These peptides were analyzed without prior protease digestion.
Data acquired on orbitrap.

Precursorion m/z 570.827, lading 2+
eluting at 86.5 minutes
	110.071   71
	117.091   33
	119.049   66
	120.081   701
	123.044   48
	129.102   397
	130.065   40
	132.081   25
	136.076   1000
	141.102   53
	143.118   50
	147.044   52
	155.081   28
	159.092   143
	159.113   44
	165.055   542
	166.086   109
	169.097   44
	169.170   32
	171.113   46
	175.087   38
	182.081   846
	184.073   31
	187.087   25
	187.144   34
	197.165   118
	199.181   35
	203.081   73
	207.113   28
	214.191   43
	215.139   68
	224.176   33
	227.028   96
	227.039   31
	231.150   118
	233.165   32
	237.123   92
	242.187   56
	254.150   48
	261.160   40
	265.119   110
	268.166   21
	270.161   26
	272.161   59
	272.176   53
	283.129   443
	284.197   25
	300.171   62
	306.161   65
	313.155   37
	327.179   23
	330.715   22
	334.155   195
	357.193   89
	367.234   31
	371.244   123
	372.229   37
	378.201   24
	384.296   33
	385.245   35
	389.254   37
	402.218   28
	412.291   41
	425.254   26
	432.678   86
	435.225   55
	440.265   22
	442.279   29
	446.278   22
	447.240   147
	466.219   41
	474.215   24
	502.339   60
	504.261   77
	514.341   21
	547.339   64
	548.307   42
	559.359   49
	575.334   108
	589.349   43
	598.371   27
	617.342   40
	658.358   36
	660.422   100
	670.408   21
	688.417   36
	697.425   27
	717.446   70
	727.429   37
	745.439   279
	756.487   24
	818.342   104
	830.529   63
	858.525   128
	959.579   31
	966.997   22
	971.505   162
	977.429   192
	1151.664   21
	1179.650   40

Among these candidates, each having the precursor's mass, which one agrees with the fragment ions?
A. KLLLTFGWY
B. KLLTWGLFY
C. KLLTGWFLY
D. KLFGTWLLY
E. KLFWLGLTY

E, namely KLFWLGLTY.

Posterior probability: 99%
Peak identities: 120.081 (imm(F)); 136.076 (imm(Y)); 143.118 (internal-LG-CO); 159.092 (imm(W)); 171.113 (internal-LG); 182.081 (y1+); 187.144 (internal-LT-CO); 214.191 (a2+); 215.139 (internal-LT); 224.176 (b2-H2O+); 233.165 (internal-LF-CO); 242.187 (b2+); 254.150 (internal-GLT-H2O); 261.160 (internal-LF); 265.119 (y2-H2O+); 272.161 (internal-GLT); 272.176 (internal-WL-CO); 283.129 (y2+); 284.197 (internal-LGL); 300.171 (internal-WL); 306.161 (internal-FW-CO); 334.155 (internal-FW); 357.193 (internal-WLG); 371.244 (b3-H2O+); 372.229 (b3-NH3+); 378.201 (y3-H2O+); 385.245 (internal-LGLT); 389.254 (b3+); 435.225 (y4-H2O+); 447.240 (internal-LFW); 504.261 (internal-FWLG); 547.339 (a4+); 548.307 (y5-H2O+); 575.334 (b4+); 660.422 (a5+); 670.408 (b5-H2O+); 688.417 (b5+); 717.446 (a6+); 727.429 (b6-H2O+); 745.439 (b6+); 830.529 (a7+); 858.525 (b7+); 959.579 (b8+)